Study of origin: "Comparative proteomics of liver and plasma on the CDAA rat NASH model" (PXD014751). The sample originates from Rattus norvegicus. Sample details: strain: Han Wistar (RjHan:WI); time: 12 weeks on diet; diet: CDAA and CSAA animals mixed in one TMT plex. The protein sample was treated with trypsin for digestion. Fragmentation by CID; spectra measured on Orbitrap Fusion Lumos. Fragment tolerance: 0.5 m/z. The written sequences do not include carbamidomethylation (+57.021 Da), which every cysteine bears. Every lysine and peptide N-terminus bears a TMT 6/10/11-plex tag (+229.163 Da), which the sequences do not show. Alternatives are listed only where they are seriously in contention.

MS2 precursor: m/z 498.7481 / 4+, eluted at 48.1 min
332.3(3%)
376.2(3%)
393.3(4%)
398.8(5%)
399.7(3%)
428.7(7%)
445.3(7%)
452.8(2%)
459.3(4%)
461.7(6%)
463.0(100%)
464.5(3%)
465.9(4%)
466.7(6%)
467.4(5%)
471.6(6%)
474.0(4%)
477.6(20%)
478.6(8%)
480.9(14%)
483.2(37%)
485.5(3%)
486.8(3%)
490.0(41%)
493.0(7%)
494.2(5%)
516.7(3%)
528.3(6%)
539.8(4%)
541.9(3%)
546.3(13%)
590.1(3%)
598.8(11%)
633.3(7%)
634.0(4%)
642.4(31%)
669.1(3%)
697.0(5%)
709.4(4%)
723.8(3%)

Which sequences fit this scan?
1. TQSYSNCHGQHSK - 99%

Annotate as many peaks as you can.
y1 +K (376.2), y2 +S (463.0), y8^2 (598.8), y9^2 +S (642.4), y10^3 +Y (483.2), b2 +TQ (459.3), b3 +S (546.3), b4 +Y (709.4)

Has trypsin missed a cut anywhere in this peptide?
There are none.

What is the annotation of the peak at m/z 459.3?
At m/z 459.3 the ion is b2, which denotes the first 2 residues (TQ), charge 1+.

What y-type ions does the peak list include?
y1, y2, y8, y9 and y10.